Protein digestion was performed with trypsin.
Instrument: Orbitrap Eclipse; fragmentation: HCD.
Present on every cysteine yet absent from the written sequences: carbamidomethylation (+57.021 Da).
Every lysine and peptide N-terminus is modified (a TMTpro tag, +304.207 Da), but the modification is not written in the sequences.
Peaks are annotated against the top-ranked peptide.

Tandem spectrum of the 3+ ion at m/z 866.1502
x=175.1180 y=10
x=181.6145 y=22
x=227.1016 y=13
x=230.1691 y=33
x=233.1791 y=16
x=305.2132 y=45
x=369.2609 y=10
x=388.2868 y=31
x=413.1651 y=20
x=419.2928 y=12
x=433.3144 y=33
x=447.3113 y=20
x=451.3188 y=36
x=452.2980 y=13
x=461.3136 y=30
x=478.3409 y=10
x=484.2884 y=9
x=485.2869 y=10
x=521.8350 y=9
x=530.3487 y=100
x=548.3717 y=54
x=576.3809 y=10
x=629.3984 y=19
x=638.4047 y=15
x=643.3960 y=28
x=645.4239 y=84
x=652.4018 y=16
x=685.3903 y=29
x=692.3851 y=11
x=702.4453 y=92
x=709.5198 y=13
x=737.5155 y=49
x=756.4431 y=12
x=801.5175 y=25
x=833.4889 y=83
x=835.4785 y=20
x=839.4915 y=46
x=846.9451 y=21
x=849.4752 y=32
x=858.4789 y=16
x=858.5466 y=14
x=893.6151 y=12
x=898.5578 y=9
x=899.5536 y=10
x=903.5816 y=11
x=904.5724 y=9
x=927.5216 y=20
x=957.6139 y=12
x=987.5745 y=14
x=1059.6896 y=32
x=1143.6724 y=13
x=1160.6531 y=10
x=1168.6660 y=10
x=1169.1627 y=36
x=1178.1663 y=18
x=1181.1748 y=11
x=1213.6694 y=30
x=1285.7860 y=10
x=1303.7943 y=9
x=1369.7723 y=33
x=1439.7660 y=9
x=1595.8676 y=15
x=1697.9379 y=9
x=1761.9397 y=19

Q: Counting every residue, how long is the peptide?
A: The peptide has 15 residues.

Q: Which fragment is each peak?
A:
227.1016 → int PE
305.2132 → tag ion
413.1651 → int EPEG
447.3113 → b2++
451.3188 → y1
461.3136 → b1
485.2869 → y7-H2O++
530.3487 → b4-H3PO4++
548.3717 → y2
643.3960 → b6-H3PO4++
645.4239 → y3
692.3851 → b6++
702.4453 → y4
756.4431 → b8-H3PO4++
801.5175 → y5
833.4889 → prec-H3PO4+++
849.4752 → b10-H3PO4++
893.6151 → b2
927.5216 → b12-H3PO4++
987.5745 → y7
1059.6896 → b4-H3PO4
1213.6694 → y9
1285.7860 → b6-H3PO4
1439.7660 → y11
1697.9379 → b10-H3PO4

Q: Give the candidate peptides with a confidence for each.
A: RKPS(ph)PEPEGEVGPPK
Confidence in the match: secure, 99%

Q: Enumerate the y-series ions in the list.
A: y1, y2, y3, y4, y5, y7, y9 and y11.

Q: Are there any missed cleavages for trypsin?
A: 1 missed: after R1.

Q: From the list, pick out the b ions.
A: b1, b2 and b6.